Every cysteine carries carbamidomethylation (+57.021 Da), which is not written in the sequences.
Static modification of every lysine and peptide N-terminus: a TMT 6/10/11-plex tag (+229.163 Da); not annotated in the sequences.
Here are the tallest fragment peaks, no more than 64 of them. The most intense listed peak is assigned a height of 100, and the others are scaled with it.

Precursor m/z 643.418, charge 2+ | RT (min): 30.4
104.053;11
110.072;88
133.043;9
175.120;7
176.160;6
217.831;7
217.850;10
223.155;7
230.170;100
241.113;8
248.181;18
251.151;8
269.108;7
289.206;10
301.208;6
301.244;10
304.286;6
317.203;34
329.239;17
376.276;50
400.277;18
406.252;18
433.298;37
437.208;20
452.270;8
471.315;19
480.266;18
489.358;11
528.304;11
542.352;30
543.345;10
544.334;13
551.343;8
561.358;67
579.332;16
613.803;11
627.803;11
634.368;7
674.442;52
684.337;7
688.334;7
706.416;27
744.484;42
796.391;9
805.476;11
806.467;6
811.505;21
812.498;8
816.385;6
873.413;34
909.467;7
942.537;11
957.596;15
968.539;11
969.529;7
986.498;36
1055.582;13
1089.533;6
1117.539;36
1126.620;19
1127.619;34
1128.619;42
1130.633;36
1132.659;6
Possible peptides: {"VAAAPGTLK": 0.99}
PTMs: only the fixed ones
Formula: C53[13C]8H106N12[15N]2O15
Matched intensity: 25%
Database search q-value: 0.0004
Neutral mass: 1284.821 Da
Residues the ladder does not order: P5-T7
Interpreted peaks: {"230.17": "intact tag", "376.28": "y_1", "744.48": "y_5", "542.35": "b_4", "471.32": "b_3", "400.28": "b_2", "329.24": "b_1", "957.60": "y_8", "489.36": "y_2", "301.24": "a_1"}
Apparently also in the isolation window: SYVGCIK (2+), giving b_2 480.27, b_3 579.33, y_4 706.42, b_5 796.39, b_6 909.47

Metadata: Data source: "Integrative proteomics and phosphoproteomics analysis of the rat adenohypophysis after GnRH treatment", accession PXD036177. Taxon: Rattus norvegicus. Sample details: material: adenohypophysis; multiplexed conditions: negative control and GnRH (gonadorelin) treated. The peptides come from proteins digested with trypsin. Fragmentation was carried out by HCD, with Q Exactive HF as the instrument.